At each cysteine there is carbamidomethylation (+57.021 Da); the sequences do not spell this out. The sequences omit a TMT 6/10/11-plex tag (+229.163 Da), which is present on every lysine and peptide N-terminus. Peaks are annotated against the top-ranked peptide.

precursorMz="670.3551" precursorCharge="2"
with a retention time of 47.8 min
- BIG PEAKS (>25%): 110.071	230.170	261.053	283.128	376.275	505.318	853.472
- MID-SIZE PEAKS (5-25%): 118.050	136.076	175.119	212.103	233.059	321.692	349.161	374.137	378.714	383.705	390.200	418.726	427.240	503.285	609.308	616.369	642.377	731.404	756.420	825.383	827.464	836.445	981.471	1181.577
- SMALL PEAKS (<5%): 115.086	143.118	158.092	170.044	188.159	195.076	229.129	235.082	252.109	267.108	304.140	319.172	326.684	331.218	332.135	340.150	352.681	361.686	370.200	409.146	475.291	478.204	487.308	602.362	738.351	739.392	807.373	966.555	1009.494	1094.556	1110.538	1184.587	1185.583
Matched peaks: 136.076 is imm Y, 158.092 is y1-NH3, 175.119 is y1, 229.129 is y2-NH3, 230.170 is tag ion, 331.218 is b1, 602.362 is y6, 609.308 is b3, 731.404 is y7, 738.351 is b4, 807.373 is b5-H2O, 825.383 is b5, 981.471 is b7, 1009.494 is y9, 1094.556 is b8
Suggested sequence: TYDESVGLAR
Assignment confidence: 0.90
Modifications: only the fixed ones | Error: -1.9 ppm | Matched intensity: 17% | Cleavages seen: 7 of 9 | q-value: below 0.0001

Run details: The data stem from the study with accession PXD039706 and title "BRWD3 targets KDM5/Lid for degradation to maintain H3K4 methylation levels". Sample species: Drosophila melanogaster. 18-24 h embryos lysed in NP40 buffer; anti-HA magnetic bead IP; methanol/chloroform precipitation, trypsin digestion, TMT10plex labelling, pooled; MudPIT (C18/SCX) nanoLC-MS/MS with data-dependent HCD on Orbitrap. Conditions of this sample: material: embryos; time: 18-24 h after egg laying; extract: anti-HA immunoprecipitation; mixed conditions: BRWD3-HA IP and Oregon-R control IP, 3 replicates each. The proteins had been digested by trypsin. The instrument was Orbitrap Fusion, and the fragmentation method was HCD.